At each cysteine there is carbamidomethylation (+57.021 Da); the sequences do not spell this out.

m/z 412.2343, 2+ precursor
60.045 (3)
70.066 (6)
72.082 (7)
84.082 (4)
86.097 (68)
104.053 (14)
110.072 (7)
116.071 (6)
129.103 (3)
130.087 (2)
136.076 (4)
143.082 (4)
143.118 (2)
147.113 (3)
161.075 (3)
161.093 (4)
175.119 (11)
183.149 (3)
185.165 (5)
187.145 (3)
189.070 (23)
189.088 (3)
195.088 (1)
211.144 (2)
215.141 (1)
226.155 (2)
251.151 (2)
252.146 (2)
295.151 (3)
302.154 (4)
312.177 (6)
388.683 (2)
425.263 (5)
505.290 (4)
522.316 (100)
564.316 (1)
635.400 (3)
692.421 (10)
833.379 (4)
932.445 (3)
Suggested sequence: MGIPLHR
Chance of being right: 0.99
PTMs: none
Molecular formula: C36H62N12O8S
Monoisotopic mass: 822.4534 Da
Mass error: +0.8 ppm
Intensity explained: 80%
Cleavages seen: 6 of 6
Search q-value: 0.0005
Organism: Sordaria macrospora
Precursor neutral mass: 822.454 Da
Specificity: one end was not made by the enzyme
Peak assignments: 70.066 imm(P); 86.097 imm(L/I); 104.053 imm(M); 110.072 imm(H); 161.075 a2; 175.119 y1; 183.149 internal IP-CO; 189.070 b2; 211.144 internal IP; 251.151 internal LH; 295.151 y2-NH3; 302.154 b3; 312.177 y2; 425.263 y3; 505.290 y4-NH3; 522.316 y4; 635.400 y5; 692.421 y6

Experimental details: Sampled organism(s): Sordaria macrospora. Recorded for this sample: material: mycelium; medium: Sordaria Westergaard's medium with 50 nM biotin and 40 mg/L arginine; time: 4 days growth; treatment: biotin boost 10 µM, 30 min; extract: biotin affinity purification (Strep-Tactin). Proteolysis: trypsin. The measurements were made on Q Exactive HF. The software merged each recognised isotope cluster into one peak at charge 1.